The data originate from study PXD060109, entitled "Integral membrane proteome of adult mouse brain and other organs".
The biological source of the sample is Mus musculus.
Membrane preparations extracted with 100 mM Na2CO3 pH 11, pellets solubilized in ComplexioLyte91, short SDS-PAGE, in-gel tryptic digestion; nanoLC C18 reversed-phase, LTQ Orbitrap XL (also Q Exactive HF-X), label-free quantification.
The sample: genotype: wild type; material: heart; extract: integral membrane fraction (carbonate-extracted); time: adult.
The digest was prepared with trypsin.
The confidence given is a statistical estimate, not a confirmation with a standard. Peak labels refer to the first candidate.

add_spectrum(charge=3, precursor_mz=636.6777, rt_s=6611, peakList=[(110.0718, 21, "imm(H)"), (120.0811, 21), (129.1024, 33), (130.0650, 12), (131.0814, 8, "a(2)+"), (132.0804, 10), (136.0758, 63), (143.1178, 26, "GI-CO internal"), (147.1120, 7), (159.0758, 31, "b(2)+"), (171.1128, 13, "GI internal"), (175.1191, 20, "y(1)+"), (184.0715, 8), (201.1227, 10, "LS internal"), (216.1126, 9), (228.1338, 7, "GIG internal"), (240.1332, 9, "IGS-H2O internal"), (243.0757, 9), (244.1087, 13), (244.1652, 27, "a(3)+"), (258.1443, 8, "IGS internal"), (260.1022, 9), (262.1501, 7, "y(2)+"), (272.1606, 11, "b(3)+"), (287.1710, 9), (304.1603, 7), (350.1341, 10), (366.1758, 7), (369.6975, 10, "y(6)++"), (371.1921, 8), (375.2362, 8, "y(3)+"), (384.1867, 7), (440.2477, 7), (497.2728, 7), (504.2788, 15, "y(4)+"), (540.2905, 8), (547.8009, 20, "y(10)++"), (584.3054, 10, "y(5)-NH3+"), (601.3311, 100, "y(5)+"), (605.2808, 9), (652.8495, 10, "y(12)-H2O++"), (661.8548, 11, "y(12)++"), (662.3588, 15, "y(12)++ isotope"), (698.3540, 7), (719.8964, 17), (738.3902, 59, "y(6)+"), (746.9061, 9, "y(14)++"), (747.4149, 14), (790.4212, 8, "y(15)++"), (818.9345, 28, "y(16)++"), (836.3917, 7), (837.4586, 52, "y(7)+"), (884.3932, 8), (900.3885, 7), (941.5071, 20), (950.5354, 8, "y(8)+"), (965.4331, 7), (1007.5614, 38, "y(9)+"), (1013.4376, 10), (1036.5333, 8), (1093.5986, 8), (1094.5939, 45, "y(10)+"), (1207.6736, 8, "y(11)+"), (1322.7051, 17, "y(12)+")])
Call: TGIGSGLS[Formyl]LSGIVHPELSR (0.90)
Formula: C82H138N24O28
Monoisotopic mass: 1907.0112 Da
Precursor error: +0.0 ppm
Share of listed intensity explained: 64%
Observed mass: 1907.011 Da
Stretches of unproven order: T1-G2, G6-L7